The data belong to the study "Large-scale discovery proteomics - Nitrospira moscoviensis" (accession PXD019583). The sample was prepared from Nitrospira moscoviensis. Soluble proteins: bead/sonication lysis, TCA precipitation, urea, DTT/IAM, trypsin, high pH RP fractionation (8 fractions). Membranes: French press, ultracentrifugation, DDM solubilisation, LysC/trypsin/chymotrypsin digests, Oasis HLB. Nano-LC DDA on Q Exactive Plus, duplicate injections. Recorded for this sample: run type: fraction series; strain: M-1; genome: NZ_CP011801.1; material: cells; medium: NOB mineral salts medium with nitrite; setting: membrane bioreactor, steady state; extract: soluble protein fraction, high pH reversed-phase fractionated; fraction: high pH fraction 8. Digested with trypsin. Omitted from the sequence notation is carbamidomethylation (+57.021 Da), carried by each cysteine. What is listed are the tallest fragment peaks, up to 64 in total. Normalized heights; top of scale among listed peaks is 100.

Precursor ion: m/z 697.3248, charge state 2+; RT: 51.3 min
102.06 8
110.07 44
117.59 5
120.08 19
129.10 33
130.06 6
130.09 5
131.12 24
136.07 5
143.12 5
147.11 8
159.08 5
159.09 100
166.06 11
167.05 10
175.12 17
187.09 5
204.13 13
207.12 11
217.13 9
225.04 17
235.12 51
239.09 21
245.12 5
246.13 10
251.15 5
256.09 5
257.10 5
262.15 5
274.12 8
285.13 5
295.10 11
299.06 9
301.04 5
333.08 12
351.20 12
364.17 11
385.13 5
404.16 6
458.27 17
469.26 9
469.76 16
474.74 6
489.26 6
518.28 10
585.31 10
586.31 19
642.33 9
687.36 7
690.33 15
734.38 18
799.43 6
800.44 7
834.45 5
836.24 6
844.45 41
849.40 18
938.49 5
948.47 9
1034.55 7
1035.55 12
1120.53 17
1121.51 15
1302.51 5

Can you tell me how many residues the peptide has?
Its length is 12 residues.

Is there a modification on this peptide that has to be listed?
No.

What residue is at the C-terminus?
Arginine (R)

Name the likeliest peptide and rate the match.
- LCGDVDFEPVSR | 99%

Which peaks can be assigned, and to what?
  120.08 Imm-F
  849.40 y7
  734.38 y6
  1120.53 y10
  458.27 y4
  175.12 y1
  246.13 a2
  948.47 y8
  274.12 b2
  102.06 Imm-E
  474.74 y8^2
  245.12 y2-NH3
  262.15 y2

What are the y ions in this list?
y1, y2, y4, y6, y7, y8 and y10.

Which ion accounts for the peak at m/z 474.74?
m/z 474.74 is labelled y8^2, which refers to the last 8 residues (VDFEPVSR), charge 2+.

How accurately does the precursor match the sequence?
Taking 697.3245 as the calculated m/z, the error equals +0.5 ppm.

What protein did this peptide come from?
Bifunctional protein FolD (folD, A0A0K2G8C4), residues 240 to 251.